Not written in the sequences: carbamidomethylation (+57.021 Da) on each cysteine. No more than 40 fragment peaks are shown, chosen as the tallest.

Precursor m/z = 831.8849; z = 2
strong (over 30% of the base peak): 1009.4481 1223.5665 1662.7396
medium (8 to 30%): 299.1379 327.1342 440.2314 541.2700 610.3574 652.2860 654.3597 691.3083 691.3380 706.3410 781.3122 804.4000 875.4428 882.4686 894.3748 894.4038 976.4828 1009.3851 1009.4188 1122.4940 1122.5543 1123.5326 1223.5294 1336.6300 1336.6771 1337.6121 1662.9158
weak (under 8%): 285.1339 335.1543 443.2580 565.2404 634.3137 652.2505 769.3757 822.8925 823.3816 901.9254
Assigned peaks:
* 335.1543 = y2
* 565.2404 = y4
* 781.3122 = y6
* 894.4038 = y7
* 1009.4188 = y8
* 1122.4940 = y9
* 1223.5665 = y10
* 1336.6300 = y11
* 327.1342 = b2
* 541.2700 = b4
* 654.3597 = b5
* 769.3757 = b6
* 882.4686 = b7
* 299.1379 = a2
* 822.8925 = precursor-H2O²⁺
* 823.3816 = precursor-NH3²⁺
Possible sequences:
  YYLTLDIESTECR: 0.99
Calculated monoisotopic mass: 1661.7607 Da
Matched intensity: 37%
Bonds covered: 8 of 12
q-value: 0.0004
Protein: Cystatin E/M (Cst6, Q9D1B1)
Neutral mass: 1661.755 Da

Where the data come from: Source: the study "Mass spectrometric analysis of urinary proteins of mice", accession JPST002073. Sampled organism(s): Mus musculus. Sample conditions: material: urine. Enzymatic digestion was performed using trypsin. The peptides were measured on TripleTOF 5600.